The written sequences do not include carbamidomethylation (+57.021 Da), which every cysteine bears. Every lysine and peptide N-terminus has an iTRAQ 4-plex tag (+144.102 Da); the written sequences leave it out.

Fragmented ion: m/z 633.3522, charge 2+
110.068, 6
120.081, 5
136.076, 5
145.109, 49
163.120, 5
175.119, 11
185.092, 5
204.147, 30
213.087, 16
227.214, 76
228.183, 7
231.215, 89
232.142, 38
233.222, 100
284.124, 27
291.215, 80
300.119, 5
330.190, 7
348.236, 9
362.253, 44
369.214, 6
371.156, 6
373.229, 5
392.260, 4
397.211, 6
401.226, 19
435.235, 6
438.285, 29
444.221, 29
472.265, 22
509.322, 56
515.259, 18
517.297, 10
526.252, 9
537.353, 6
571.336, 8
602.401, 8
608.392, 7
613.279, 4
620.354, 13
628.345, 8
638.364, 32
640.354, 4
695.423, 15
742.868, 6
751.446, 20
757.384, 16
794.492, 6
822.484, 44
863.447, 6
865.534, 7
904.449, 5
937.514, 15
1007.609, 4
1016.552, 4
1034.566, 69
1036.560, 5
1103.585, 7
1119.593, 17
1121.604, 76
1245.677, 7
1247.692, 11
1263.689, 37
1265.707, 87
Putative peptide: SPDALEFAK, very strong
Modifications: only the fixed ones; Monoisotopic mass: 1264.6907 Da; Precursor error: -0.7 ppm; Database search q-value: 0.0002; Order not shown by the fragments: none
Peak identities:
m/z 1265.71: prec
m/z 291.22: y1
m/z 1034.57: y8
m/z 509.32: y3
m/z 145.11: tag ion
m/z 822.48: y6
m/z 362.25: y2
m/z 232.14: b1
m/z 638.36: y4
m/z 204.15: a1
m/z 444.22: b3
m/z 284.12: int(PDA)
m/z 751.45: y5
m/z 515.26: b4
m/z 757.38: b6
m/z 937.51: y7
m/z 620.35: y4-18
m/z 526.25: int(PDALE)
m/z 628.35: b5
m/z 397.21: int(PDAL)
m/z 120.08: immonium F
m/z 904.45: b7
m/z 1016.55: y8-18
Another precursor seems to contribute: NAAAVSAVFK/2 at m/z 633.38, with b2 330.19, b3 401.23, y2 438.29, b4 472.27, y3 537.35, b5 571.34, y4 608.39, y5 695.42, y6 794.49, y7 865.53, y9 1007.61

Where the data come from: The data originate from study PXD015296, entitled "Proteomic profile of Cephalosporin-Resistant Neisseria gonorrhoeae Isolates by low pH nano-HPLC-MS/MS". Taxonomy: Neisseria gonorrhoeae. The study compares the whole-cell proteomes of three extended-spectrum cephalosporin-resistant Neisseria gonorrhoeae clinical isolates with the susceptible reference strain ATCC 49226 to explore resistance mechanisms. All four strains were labelled with iTRAQ 4plex, mixed, and fractionated by high-pH reversed-phase chromatography before low-pH nano-LC-MS/MS. Conditions of this sample: material: cells; medium: GC agar; time: 20 h growth; extract: whole-cell lysate, tryptic peptides; itraq channels: reference strain ATCC 49226 (114) and three cephalosporin-resistant clinical isolates (115, 116, 117). Proteolysis: trypsin. Instrument used: Q Exactive.